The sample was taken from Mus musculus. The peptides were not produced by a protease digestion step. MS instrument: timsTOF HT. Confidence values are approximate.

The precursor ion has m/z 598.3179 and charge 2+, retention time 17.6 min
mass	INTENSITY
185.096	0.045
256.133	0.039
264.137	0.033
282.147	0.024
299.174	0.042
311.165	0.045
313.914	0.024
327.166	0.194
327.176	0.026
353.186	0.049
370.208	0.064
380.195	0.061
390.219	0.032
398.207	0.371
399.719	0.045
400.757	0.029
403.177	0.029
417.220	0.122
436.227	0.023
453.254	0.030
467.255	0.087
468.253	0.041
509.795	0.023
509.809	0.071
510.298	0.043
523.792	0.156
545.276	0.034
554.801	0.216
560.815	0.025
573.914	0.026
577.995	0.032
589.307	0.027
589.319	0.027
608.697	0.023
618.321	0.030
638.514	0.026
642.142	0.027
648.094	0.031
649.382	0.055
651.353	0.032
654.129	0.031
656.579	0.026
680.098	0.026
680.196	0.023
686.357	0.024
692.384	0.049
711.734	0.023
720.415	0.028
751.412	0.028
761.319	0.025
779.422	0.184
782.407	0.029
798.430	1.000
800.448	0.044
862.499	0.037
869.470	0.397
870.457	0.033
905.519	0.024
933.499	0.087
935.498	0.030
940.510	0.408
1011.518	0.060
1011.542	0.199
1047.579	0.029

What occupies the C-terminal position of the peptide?
Methionine [M].

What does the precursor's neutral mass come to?
A neutral mass of 1194.621 Da follows from (m/z − 1.00728) × 2.

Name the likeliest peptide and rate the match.
  SPAAAPRQPGLM - 0.99

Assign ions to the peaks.
* 256.133 = b3
* 299.174 = a4
* 327.166 = b4
* 370.208 = a5
* 380.195 = b5-H2O
* 390.219 = b8++
* 398.207 = b5
* 399.719 = y7++
* 417.220 = y4
* 467.255 = b10++
* 523.792 = b11++
* 545.276 = y5
* 554.801 = y11++
* 589.307 = precursor-H2O++
* 649.382 = int PRQPGL
* 651.353 = b7
* 779.422 = b8
* 798.430 = y7
* 869.470 = y8
* 933.499 = b10
* 940.510 = y9
* 1011.542 = y10

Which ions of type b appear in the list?
b3, b4, b5, b7, b8, b10 and b11.

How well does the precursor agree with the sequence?
From the calculated m/z, 598.3162, an error of +2.8 ppm follows.